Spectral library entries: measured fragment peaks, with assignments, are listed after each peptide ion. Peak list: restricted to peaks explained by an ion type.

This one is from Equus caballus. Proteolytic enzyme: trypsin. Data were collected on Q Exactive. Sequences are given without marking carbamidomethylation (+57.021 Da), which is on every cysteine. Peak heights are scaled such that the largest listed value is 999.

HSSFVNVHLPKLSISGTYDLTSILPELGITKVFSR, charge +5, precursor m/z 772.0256
1. m/z=110.0711; rel=547; id=imm H
2. m/z=120.0803; rel=399; id=imm F
3. m/z=136.0752; rel=665; id=imm Y
4. m/z=173.1278; rel=195; id=internal-LS-CO
5. m/z=175.1183; rel=138; id=y1
6. m/z=201.1225; rel=338; id=internal-LS
7. m/z=225.0976; rel=272; id=b2
8. m/z=227.1015; rel=267; id=internal-PE
9. m/z=279.0965; rel=46; id=internal-YD
10. m/z=284.1602; rel=243; id=internal-LTS-H2O
11. m/z=302.1697; rel=158; id=internal-LTS
12. m/z=340.1844; rel=117; id=internal-LPE
13. m/z=415.2527; rel=68; id=internal-LTSI
14. m/z=454.7197; rel=309; id=b8++
15. m/z=508.2862; rel=61; id=y4
16. m/z=510.8113; rel=159; id=y9++
17. m/z=511.2620; rel=155; id=b9++
18. m/z=558.2625; rel=57; id=b5
19. m/z=623.8589; rel=999; id=y11++
20. m/z=680.4010; rel=431; id=y12++
21. m/z=695.0220; rel=185; id=b19+++
22. m/z=695.3561; rel=448; id=b19+++ M+1
23. m/z=736.9424; rel=71; id=y13++
24. m/z=754.3525; rel=585; id=b7-NH3
25. m/z=780.4560; rel=360; id=y14++
26. m/z=830.9813; rel=335; id=y15++
27. m/z=831.4828; rel=372; id=y15++ M+1
28. m/z=907.5356; rel=247; id=y8
29. m/z=945.0353; rel=64; id=y17++
30. m/z=1020.6140; rel=146; id=y9
31. m/z=1021.5150; rel=166; id=b9
32. m/z=1042.0330; rel=61; id=b19++
33. m/z=1149.6500; rel=53; id=y10
34. m/z=1246.7130; rel=797; id=y11
ID confidence: 99%

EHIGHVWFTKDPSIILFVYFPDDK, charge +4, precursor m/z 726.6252
1. m/z=110.0712; rel=130; id=imm H
2. m/z=120.0805; rel=929; id=imm F
3. m/z=129.1019; rel=265; id=y1-H2O
4. m/z=130.0859; rel=87; id=y1-NH3
5. m/z=136.0752; rel=296; id=imm Y
6. m/z=147.1122; rel=89; id=y1
7. m/z=159.0912; rel=145; id=imm W
8. m/z=185.0913; rel=129; id=internal-PS
9. m/z=201.1228; rel=50; id=internal-SI
10. m/z=219.1483; rel=121; id=internal-FV-CO
11. m/z=227.1741; rel=45; id=internal-II
12. m/z=247.1433; rel=109; id=internal-FV
13. m/z=249.0969; rel=86; id=b2-H2O
14. m/z=261.1583; rel=124; id=internal-LF
15. m/z=262.1385; rel=312; id=y2
16. m/z=267.1079; rel=206; id=b2
17. m/z=280.1644; rel=51; id=internal-PSI-H2O
18. m/z=298.1746; rel=109; id=internal-PSI
19. m/z=328.1129; rel=155; id=internal-PDD
20. m/z=377.1653; rel=82; id=y3
21. m/z=410.2054; rel=75; id=internal-FVY
22. m/z=474.2176; rel=999; id=y4
23. m/z=475.1829; rel=45; id=internal-FPDD
24. m/z=574.2701; rel=84; id=b5
25. m/z=621.2858; rel=430; id=y5
26. m/z=673.3386; rel=138; id=b6
27. m/z=675.8267; rel=49; id=b11++
28. m/z=758.8660; rel=99; id=b13-H2O++
29. m/z=759.3660; rel=112; id=b13-NH3++
30. m/z=767.8707; rel=46; id=b13++
31. m/z=784.3472; rel=589; id=y6
32. m/z=815.4068; rel=156; id=b14-H2O++
33. m/z=824.4156; rel=298; id=b14++
34. m/z=871.9480; rel=91; id=b15-H2O++
35. m/z=880.9588; rel=172; id=b15++
36. m/z=881.4583; rel=292; id=b15++ M+1
37. m/z=883.4188; rel=301; id=y7
38. m/z=937.4929; rel=113; id=b16++
39. m/z=1006.4820; rel=48; id=b8
40. m/z=1030.4840; rel=270; id=y8
41. m/z=1143.5670; rel=48; id=y9
42. m/z=1350.6530; rel=52; id=b11
ID confidence: 99%

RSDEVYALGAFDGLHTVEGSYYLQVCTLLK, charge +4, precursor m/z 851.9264
1. m/z=101.0709; rel=44; id=imm Q
2. m/z=110.0711; rel=47; id=imm H
3. m/z=120.0805; rel=44; id=imm F
4. m/z=129.1019; rel=35; id=y1-H2O
5. m/z=130.0858; rel=52; id=y1-NH3
6. m/z=136.0752; rel=999; id=imm Y
7. m/z=147.1122; rel=111; id=y1
8. m/z=242.1488; rel=76; id=internal-LQ
9. m/z=249.1586; rel=57; id=internal-YL-CO
10. m/z=260.1956; rel=75; id=y2
11. m/z=277.1535; rel=31; id=internal-YL
12. m/z=359.1660; rel=35; id=b3
13. m/z=373.2792; rel=37; id=y3
14. m/z=375.1675; rel=28; id=internal-CTL
15. m/z=405.2116; rel=24; id=internal-YLQ
16. m/z=411.1910; rel=44; id=b7++
17. m/z=422.2396; rel=48; id=y7-H2O++
18. m/z=467.7339; rel=25; id=b8++
19. m/z=474.3264; rel=60; id=y4
20. m/z=487.7869; rel=25; id=y8++
21. m/z=488.2082; rel=27; id=b4
22. m/z=496.2440; rel=43; id=b9++
23. m/z=587.2766; rel=68; id=b5
24. m/z=634.3566; rel=185; id=y5
25. m/z=733.4247; rel=215; id=y6
26. m/z=750.3381; rel=88; id=b6
27. m/z=816.3917; rel=37; id=b15++
28. m/z=821.3751; rel=151; id=b7
29. m/z=844.4592; rel=77; id=y7-NH3
30. m/z=857.9089; rel=28; id=b16-H2O++
31. m/z=861.4830; rel=238; id=y7
32. m/z=866.9131; rel=49; id=b16++
33. m/z=867.4157; rel=60; id=b16++ M+1
34. m/z=907.4435; rel=38; id=b17-H2O++
35. m/z=907.9447; rel=46; id=b17-H2O++ M+1
36. m/z=916.4482; rel=51; id=b17++
37. m/z=934.4599; rel=45; id=b8
38. m/z=974.5663; rel=150; id=y8
39. m/z=980.9698; rel=62; id=b18++
40. m/z=991.4773; rel=27; id=b9
41. m/z=1009.4800; rel=58; id=b19++
42. m/z=1043.9919; rel=179; id=b20-H2O++
43. m/z=1052.9960; rel=103; id=b20++
44. m/z=1053.4980; rel=147; id=b20++ M+1
45. m/z=1062.5160; rel=37; id=b10
46. m/z=1125.5229; rel=111; id=b21-H2O++
47. m/z=1126.0240; rel=179; id=b21-NH3++
48. m/z=1134.5291; rel=114; id=b21++
49. m/z=1135.0291; rel=180; id=b21++ M+1
50. m/z=1137.6310; rel=56; id=y9
51. m/z=1216.0601; rel=83; id=b22++
52. m/z=1216.5610; rel=188; id=b22++ M+1
53. m/z=1272.6010; rel=25; id=b23++
54. m/z=1324.6130; rel=43; id=b12
55. m/z=1494.7180; rel=30; id=b14
ID confidence: 99%